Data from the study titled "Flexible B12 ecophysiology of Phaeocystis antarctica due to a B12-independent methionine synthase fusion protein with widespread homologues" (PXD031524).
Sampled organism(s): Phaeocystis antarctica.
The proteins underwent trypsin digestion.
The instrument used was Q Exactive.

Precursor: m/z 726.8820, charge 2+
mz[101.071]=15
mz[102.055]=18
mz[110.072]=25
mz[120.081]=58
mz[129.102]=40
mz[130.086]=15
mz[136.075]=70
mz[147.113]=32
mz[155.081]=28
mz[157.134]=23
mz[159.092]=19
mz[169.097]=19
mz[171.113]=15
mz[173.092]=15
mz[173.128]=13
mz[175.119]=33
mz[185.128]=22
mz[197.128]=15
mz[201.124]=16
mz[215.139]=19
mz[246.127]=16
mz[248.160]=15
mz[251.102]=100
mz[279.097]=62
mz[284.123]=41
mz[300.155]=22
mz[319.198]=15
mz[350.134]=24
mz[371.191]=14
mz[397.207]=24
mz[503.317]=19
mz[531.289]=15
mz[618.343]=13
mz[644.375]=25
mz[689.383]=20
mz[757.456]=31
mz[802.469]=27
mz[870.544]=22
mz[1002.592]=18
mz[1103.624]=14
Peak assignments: y(1) +K 147.113 | y(2) +T 248.160 | y(3) +A 319.198 | y(5) +LA 503.317 | y(6) +D 618.343 | y(7) +A 689.383 | y(8) +L 802.469 | y(10) +SI 1002.592 | y(11) +T 1103.624 | b(2) +DY 279.097 | b(3) +A 350.134 | y(1)-H2O 129.102 | y(1)-NH3 130.086 | a(2) 251.102 | AT-H2O internal 155.081 | LA-CO internal 157.134 | AT internal 173.092 | SI-CO internal 173.128 | LA internal 185.128 | SI internal 201.124 | LAD internal 300.155 | ADLA internal 371.191 | immonium Y 136.075
Suggested sequence: DYATSILADLAATK (99%)
Precursor mass error: -0.9 ppm
From protein: Uncharacterized protein (PANT1444_LOCUS11002, A0A7S0HPY3)
Organism: Phaeocystis antarctica
Stretches of unproven order: D1-Y2, S5-I6, L10-A11